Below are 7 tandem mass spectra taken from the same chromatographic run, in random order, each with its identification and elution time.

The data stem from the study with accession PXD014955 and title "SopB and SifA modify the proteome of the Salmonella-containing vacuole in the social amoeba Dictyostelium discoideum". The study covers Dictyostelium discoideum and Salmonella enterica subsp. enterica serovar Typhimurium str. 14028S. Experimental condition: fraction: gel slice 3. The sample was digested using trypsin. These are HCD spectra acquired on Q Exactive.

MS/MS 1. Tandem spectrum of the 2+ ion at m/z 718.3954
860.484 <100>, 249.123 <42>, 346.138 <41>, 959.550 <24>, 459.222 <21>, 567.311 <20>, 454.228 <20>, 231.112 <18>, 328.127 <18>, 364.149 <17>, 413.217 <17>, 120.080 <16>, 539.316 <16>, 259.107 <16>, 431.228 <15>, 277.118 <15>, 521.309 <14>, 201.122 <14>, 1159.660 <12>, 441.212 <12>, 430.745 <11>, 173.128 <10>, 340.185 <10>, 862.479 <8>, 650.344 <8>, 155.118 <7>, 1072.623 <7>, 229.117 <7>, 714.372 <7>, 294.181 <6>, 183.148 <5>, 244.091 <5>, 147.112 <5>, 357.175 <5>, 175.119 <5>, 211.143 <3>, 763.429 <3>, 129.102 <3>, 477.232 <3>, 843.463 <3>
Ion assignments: y7 (860.484) | a2 (249.123) | b3-H2O (346.138) | y8 (959.550) | b4-H2O (459.222) | internal PLENI (567.311) | internal PLEN (454.228) | b3 (364.149) | imm F (120.080) | b2-H2O (259.107) | b2 (277.118) | y4 (521.309) | internal SI (201.122) | y10 (1159.660) | y7 2+ (430.745) | internal SI-CO (173.128) | internal PLE (340.185) | y5 (650.344) | y9 (1072.623) | y2 (294.181) | internal PL-CO (183.148) | internal EN (244.091) | y1 (147.112) | internal LEN (357.175) | internal PL (211.143) | y6 (763.429) | y1-H2O (129.102) | b4 (477.232) | y7-NH3 (843.463)
Leading candidate: EFSIVPLENIFK
Probability correct: 0.99
Elution time: 23.0 minutes

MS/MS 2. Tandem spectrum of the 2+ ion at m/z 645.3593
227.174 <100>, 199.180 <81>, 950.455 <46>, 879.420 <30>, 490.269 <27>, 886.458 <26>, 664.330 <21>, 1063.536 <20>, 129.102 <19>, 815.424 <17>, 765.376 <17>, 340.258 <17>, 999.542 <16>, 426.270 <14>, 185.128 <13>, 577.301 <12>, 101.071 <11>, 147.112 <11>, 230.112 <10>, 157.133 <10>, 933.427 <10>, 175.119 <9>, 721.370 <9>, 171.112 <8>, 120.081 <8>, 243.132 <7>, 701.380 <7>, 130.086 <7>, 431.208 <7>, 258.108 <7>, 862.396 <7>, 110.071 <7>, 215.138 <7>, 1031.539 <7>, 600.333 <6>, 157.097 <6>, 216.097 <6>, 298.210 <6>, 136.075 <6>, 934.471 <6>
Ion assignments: b2 (227.174) | a2 (199.180) | y9 (950.455) | y8 (879.420) | y4 (490.269) | y9-CH4SO (886.458) | y6 (664.330) | y10 (1063.536) | y1-H2O (129.102) | y8-CH4SO (815.424) | y7 (765.376) | b3 (340.258) | y10-CH4SO (999.542) | y4-CH4SO (426.270) | internal IA (185.128) | y5 (577.301) | y1 (147.112) | internal IA-CO (157.133) | y9-NH3 (933.427) | y7-CH4SO (701.380) | y1-NH3 (130.086) | y8-H2O 2+ (431.208) | y8-NH3 (862.396) | y6-CH4SO (600.333) | internal NT (216.097) | internal LIA (298.210)
Leading candidate: LLIANTSSPM(+15.99)VK
Probability correct: 0.99
Elution time: 10.4 minutes

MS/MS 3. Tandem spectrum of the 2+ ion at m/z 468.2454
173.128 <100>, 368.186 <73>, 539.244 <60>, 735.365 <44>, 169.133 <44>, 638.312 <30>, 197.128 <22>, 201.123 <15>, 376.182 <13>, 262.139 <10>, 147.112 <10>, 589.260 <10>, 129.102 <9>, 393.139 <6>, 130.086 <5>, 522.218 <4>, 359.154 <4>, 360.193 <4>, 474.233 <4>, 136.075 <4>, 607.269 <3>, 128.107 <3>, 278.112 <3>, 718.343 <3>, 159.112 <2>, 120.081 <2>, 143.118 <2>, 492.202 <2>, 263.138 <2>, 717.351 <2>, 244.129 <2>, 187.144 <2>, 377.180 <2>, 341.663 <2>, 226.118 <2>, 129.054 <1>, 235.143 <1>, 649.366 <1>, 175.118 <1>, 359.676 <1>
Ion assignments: a2 (173.128) | y6 2+ (368.186) | y4 (539.244) | y6 (735.365) | internal PV-CO (169.133) | y5 (638.312) | internal PV (197.128) | b2 (201.123) | y3 (376.182) | y2 (262.139) | y1 (147.112) | internal PVYND (589.260) | y1-H2O (129.102) | internal YND (393.139) | y1-NH3 (130.086) | y4-NH3 (522.218) | y3-NH3 (359.154) | internal PVY (360.193) | internal PVYN (474.233) | imm Y (136.075) | internal YN (278.112) | y6-NH3 (718.343) | internal VY (263.138) | y6-H2O (717.351) | y2-H2O (244.129) | internal VYN (377.180) | internal VY-CO (235.143) | y6-NH3 2+ (359.676)
Leading candidate: SLPVYNDK
Probability correct: 0.99
Elution time: 7.6 minutes

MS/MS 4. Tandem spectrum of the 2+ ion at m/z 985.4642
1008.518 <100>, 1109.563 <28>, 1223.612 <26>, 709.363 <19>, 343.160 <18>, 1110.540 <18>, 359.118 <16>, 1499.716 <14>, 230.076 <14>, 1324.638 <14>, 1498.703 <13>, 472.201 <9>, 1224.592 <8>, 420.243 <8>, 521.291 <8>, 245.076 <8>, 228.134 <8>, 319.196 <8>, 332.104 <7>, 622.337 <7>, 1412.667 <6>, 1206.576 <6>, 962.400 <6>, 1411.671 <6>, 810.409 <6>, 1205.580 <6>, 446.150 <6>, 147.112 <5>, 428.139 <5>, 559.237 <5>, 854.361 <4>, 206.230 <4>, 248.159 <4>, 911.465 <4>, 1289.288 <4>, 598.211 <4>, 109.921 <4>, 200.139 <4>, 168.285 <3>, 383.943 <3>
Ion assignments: y10 (1008.518) | y11 (1109.563) | y12 (1223.612) | y7 (709.363) | b3 (343.160) | internal NDE (359.118) | y15 isotope (1499.716) | internal ND (230.076) | y13 (1324.638) | y15 (1498.703) | b4 (472.201) | y4 (420.243) | y5 (521.291) | internal DE (245.076) | b2 (228.134) | y3 (319.196) | internal DES (332.104) | y6 (622.337) | y14 isotope (1412.667) | y12-NH3 (1206.576) | b9 (962.400) | y14 (1411.671) | y8 (810.409) | y12-H2O (1205.580) | internal NDES (446.150) | y1 (147.112) | b5 (559.237) | y2 (248.159) | y9 (911.465) | a2 (200.139)
Leading candidate: INDESSTNTPTTSTTTATK
Probability correct: 0.99
Elution time: 6.3 minutes

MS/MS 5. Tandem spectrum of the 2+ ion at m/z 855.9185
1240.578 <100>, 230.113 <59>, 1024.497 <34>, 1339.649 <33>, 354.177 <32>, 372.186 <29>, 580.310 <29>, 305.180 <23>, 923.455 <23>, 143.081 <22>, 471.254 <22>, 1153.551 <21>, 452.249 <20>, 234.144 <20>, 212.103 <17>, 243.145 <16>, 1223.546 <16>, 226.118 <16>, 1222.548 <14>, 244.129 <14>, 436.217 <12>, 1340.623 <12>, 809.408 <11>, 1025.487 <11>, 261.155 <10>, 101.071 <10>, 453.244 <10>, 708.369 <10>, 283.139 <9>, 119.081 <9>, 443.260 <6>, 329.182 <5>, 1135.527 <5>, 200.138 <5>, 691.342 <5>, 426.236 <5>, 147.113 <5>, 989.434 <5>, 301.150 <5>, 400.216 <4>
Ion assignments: y12 (1240.578) | internal TQ (230.113) | y10 (1024.497) | y13 (1339.649) | b4-H2O (354.177) | b4 (372.186) | y6 (580.310) | y3 (305.180) | y9 (923.455) | b2 (143.081) | b5 (471.254) | y11 (1153.551) | y4 (452.249) | y2 (234.144) | internal TQ-H2O (212.103) | y12-NH3 (1223.546) | b3-H2O (226.118) | y12-H2O (1222.548) | b3 (244.129) | y8 (809.408) | imm Q (101.071) | b5-H2O (453.244) | y7 (708.369) | internal ATQ-H2O (283.139) | a5 (443.260) | internal TQV (329.182) | y11-H2O (1135.527) | y7-NH3 (691.342) | y1 (147.113) | internal ATQ (301.150) | internal ATQV (400.216)
Leading candidate: AATQVSETNTQGAFASK
Probability correct: 0.99
Elution time: 8.6 minutes

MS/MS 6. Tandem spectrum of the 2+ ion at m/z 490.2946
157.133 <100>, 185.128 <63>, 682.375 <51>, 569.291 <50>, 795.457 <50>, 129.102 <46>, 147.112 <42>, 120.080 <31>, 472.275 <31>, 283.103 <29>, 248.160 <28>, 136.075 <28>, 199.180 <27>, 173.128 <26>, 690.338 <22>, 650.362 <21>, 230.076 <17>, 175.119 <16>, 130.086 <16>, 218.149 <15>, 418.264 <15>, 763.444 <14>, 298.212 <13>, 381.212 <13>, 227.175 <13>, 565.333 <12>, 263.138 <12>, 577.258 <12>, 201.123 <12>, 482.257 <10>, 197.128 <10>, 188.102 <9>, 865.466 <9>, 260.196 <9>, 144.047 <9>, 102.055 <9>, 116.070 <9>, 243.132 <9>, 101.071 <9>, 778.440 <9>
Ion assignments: a2 (157.133) | b2 (185.128) | y6 (682.375) | y5 (569.291) | y7 (795.457) | y1-H2O (129.102) | y1 (147.112) | imm Y (136.075) | internal LL-CO (199.180) | y1-NH3 (130.086) | y2 (218.149) | b3 (298.212) | y3 (381.212) | internal LL (227.175) | y2-NH3 (201.123) | y4 (482.257)
Leading candidate: ALLLSTYAK
Probability correct: 0.99
Elution time: 11.9 minutes

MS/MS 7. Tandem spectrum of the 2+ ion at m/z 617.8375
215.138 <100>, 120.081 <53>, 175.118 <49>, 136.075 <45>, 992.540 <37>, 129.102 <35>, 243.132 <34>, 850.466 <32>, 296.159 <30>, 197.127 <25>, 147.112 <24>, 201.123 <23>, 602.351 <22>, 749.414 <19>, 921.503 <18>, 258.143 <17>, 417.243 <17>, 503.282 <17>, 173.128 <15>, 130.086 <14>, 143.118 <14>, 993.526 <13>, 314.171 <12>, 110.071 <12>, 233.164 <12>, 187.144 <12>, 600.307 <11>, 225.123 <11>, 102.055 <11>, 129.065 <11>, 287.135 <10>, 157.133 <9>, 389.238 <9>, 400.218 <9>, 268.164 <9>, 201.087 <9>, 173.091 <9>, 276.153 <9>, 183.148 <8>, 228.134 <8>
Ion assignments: a2 (215.138) | imm F (120.081) | y9 (992.540) | y1-H2O (129.102) | b2 (243.132) | y7 (850.466) | b3-H2O (296.159) | y1 (147.112) | y5 (602.351) | y6 (749.414) | y8 (921.503) | y2-H2O (258.143) | y4 (503.282) | y1-NH3 (130.086) | b3 (314.171) | b2-H2O (225.123) | a1 (102.055) | y3 (389.238) | internal AT (173.091) | y2 (276.153) | internal NL (228.134)
Leading candidate: EIAATFVNLEK
Probability correct: 0.99
Elution time: 14.5 minutes